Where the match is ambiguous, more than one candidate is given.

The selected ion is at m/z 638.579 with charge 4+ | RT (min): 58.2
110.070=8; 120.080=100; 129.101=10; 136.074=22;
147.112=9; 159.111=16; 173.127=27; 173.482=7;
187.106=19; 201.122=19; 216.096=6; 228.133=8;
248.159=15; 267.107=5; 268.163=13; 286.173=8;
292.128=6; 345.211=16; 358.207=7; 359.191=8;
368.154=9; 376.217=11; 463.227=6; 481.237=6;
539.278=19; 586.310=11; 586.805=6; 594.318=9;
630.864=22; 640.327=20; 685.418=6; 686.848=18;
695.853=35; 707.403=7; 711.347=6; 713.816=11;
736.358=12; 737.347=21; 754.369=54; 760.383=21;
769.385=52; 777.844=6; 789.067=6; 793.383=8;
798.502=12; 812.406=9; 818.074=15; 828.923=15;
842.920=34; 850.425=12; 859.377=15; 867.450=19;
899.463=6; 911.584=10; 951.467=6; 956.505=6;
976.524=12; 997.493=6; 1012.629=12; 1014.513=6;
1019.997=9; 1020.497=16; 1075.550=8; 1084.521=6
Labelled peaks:
110.070	imm(H)
120.080	imm(F)
129.101	y1-18
136.074	imm(Y)
147.112	y1
159.111	a2
187.106	b2
216.096	int NT
228.133	int VQ
248.159	y2
268.163	b3-18
286.173	b3
292.128	int YQ
358.207	y3-18
359.191	y3-17
376.217	y3
539.278	y4
640.327	y5
686.848	b13-18^2
695.853	b13^2
736.358	y6-18
737.347	y6-17
754.369	y6
760.383	b14-18^2
769.385	b14^2
789.067	y20^3
818.074	y21^3
842.920	b15^2
850.425	y7-17
867.450	y7
899.463	b16^2
951.467	y16^2
997.493	y8-17
1014.513	y8
1019.997	y17^2
1020.497	y17^2 13C
Best hit: VSVVQHSERPSPSFFLNTYQTK (prob. 99%)
Modifications: none
Monoisotopic mass: 2550.2867 Da
Explained intensity: 69%
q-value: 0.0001
Protein match: Collagen alpha-3(VI) chain-like protein (ROHU_018803, A0A498NB91)
Position in protein: 677-698
Protein's organism: Labeo rohita

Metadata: The sample under study is from Labeo rohita. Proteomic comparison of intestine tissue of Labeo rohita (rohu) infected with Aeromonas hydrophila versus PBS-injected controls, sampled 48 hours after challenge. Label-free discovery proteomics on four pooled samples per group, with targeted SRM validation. Sample details: material: intestine tissue; treatment: vehicle (PBS injection); time: 48 hours post infection. The digestion used trypsin. Spectra were acquired by HCD fragmentation; the instrument was Orbitrap Fusion.